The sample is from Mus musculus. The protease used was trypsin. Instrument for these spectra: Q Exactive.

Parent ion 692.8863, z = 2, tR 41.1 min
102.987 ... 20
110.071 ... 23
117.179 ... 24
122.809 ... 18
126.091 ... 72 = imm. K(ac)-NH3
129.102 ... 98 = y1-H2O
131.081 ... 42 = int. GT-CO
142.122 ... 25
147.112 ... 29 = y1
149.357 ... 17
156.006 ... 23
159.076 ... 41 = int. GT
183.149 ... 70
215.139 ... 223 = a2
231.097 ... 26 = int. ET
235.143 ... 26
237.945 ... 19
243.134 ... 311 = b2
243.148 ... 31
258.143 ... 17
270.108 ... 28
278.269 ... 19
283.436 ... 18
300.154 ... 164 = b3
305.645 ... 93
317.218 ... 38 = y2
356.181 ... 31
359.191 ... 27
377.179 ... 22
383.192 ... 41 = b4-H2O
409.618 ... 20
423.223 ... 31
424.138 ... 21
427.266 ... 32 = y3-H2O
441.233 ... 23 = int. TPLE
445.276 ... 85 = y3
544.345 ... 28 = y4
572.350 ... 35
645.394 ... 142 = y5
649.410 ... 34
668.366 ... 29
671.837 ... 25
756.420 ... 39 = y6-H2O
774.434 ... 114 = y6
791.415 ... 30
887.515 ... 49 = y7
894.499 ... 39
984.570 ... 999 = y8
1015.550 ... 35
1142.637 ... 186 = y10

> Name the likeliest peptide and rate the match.
IEGTPLETVQK[Acetyl]K
Confidence: confident

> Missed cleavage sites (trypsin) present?
The peptide contains none.